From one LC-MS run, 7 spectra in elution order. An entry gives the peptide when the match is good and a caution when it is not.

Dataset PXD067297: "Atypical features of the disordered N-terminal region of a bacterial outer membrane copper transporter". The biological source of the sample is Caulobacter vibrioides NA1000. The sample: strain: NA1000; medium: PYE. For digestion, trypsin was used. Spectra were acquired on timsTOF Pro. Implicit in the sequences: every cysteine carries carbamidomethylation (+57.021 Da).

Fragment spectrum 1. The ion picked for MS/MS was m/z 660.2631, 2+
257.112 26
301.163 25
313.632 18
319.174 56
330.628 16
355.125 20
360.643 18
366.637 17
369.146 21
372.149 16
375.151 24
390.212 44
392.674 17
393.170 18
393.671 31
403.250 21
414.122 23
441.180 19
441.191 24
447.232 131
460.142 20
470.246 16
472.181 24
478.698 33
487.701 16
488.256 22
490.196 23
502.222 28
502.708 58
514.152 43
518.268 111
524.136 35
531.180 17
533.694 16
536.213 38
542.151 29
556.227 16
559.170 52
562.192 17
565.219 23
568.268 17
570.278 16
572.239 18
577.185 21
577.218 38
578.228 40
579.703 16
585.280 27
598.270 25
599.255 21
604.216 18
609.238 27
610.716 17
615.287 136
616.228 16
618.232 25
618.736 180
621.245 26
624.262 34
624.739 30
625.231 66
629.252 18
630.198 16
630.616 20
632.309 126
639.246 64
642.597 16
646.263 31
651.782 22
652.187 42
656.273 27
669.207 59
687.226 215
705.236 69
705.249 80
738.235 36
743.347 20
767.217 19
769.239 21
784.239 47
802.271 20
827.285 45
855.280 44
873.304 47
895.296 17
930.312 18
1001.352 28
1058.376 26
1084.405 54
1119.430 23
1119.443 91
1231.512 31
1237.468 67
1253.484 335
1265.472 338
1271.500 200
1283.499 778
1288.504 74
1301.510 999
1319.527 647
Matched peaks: no assignments
Best candidate: no peptide assigned

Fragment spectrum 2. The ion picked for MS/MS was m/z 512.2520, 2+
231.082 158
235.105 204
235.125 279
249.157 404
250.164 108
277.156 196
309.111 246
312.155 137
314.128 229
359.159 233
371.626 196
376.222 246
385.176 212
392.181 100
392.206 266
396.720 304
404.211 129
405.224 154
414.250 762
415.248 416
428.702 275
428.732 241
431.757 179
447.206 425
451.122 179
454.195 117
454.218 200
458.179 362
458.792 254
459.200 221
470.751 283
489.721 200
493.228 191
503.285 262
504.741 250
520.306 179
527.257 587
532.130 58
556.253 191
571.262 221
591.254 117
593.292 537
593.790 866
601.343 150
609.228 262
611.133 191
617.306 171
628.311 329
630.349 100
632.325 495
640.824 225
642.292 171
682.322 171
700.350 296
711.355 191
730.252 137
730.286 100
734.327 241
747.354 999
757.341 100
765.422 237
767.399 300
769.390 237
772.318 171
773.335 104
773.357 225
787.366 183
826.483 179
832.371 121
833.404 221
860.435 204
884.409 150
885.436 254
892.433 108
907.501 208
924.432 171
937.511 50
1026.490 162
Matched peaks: 404.211 is y4 | 503.285 is y5 +V | 632.325 is y6 +E | 747.354 is y7 +D | 860.435 is y8 +L | 277.156 is b2 +YL | 392.181 is b3 +D | 249.157 is a2
Best candidate: YLDEVGAEK
Certainty: fairly high, 85%
Molecular formula: C45H70N10O17; Residues the ladder does not order: G6-K9

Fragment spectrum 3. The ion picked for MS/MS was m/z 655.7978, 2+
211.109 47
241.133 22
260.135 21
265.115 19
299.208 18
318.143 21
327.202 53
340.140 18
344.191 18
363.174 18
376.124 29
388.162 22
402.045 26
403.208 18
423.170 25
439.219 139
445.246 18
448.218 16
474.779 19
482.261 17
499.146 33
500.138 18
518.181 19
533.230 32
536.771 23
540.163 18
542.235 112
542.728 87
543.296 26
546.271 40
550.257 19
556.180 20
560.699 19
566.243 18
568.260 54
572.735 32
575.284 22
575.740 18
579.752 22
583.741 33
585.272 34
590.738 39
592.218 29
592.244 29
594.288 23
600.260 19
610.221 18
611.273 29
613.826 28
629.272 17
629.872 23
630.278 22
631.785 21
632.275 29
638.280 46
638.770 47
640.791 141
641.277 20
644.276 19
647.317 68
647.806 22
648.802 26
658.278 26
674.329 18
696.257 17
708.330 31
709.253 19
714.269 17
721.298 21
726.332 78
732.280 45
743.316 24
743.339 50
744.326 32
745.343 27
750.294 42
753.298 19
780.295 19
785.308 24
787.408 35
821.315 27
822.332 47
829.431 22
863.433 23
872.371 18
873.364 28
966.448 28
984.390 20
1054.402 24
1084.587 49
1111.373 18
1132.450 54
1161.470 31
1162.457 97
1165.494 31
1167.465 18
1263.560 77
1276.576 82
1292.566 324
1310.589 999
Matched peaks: no assignments
Best candidate: no confident match

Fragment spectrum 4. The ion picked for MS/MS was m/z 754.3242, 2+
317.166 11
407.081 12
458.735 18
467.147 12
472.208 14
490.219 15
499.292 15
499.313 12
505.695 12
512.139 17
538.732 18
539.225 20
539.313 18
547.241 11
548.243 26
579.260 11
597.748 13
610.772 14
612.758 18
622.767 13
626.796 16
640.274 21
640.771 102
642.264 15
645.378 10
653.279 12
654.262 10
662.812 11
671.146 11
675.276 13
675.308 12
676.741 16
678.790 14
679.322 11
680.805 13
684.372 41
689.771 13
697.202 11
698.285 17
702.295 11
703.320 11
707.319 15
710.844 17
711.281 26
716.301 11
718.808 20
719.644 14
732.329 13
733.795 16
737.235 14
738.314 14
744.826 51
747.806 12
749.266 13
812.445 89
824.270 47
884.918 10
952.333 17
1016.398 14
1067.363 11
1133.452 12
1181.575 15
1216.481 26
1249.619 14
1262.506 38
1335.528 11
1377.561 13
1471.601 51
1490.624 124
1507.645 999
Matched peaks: no assignments
Best candidate: unknown

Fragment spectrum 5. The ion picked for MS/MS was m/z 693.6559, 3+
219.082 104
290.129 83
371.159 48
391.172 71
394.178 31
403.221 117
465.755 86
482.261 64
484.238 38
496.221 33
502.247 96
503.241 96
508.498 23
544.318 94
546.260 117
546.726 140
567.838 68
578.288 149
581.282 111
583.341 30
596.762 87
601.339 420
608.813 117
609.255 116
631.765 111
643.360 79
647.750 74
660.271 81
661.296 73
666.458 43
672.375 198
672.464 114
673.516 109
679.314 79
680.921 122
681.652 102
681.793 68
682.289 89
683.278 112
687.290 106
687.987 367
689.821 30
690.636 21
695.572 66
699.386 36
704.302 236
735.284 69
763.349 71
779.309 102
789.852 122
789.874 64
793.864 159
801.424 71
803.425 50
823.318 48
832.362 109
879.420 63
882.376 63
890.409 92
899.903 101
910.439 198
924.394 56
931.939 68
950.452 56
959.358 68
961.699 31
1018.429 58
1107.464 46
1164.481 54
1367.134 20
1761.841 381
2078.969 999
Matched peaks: 544.318 is y5 | 601.339 is y6 +G | 672.375 is y7 +A | 801.424 is y8 +E | 578.288 is y12 2+ | 1761.841 is y18 | 931.939 is y19 2+ +T | 502.247 is b5 | 924.394 is b9 | 484.238 is b5-H2O | 581.282 is b6-H2O | 290.129 is a3 | 687.987 is parent-NH3 3+
Best candidate: TDTIAPEATPEGAEAGQAGIR + an aluminium ion in place of three protons (+23.958 Da) (site open)
Certainty: low, 40%

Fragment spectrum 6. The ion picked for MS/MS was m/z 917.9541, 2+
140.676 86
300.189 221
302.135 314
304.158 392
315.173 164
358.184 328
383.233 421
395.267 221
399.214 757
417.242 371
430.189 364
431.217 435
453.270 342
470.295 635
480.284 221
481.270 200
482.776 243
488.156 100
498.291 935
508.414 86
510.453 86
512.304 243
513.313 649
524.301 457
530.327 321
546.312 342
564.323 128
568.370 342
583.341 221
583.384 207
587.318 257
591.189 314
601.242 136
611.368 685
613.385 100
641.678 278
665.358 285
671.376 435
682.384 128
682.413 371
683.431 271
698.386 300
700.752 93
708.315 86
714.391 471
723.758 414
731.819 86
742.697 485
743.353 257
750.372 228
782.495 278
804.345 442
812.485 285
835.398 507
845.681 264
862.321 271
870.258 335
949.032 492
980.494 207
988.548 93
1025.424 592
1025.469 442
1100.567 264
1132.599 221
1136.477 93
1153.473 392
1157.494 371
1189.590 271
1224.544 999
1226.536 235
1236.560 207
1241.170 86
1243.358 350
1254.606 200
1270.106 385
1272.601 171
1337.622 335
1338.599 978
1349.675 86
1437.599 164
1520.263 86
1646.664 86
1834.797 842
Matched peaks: 304.158 is y2 +ER | 417.242 is y3 +L | 564.323 is y4 +F | 750.372 is y6 +DA | 1025.424 is y8 +CD | 1153.473 is y9 +Q | 1224.544 is y10 +A | 1337.622 is y11 +I | 399.214 is b4 | 498.291 is b5 +V | 611.368 is b6 +I | 682.413 is b7 +A | 546.312 is y4-H2O | 1136.477 is y9-NH3 | 480.284 is b5-H2O | 470.295 is a5
Best candidate: AIVDVIAQCDDAFLER
Certainty: high, 99%
Molecular formula: C79H127N21O27S; Residues the ladder does not order: A1-D4, C9-D10, D11-A12, E15-R16

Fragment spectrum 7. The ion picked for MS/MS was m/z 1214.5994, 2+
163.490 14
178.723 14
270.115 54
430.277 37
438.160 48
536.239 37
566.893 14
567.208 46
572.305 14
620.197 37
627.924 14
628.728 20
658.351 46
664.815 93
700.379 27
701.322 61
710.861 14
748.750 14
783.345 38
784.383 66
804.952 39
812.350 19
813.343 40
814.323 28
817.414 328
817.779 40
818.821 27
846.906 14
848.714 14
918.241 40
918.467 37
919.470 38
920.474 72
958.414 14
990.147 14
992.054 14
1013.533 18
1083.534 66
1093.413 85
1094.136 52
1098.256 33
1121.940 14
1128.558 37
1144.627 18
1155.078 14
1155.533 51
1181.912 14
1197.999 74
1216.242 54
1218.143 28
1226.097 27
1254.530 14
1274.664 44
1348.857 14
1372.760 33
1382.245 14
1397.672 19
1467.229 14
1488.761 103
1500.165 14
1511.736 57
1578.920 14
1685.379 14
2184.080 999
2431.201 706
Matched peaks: 536.239 is y4 | 817.414 is y7 +PIA | 918.467 is y8 +T | 1144.627 is y10 +LI | 1372.760 is y12 +VE | 2184.080 is y20 | 1155.533 is b11 | 1397.672 is b13 +EL | 1013.533 is y9-H2O | 1083.534 is y20-H2O 2+ | 919.470 is y8 isotope
Best candidate: IMPGDNAELDVELITPIAMEEK
Certainty: fairly high, 90%
Molecular formula: C105H174N24O37S2; Residues the ladder does not order: I1-M2, P3-D10, P16-A18, M19-K22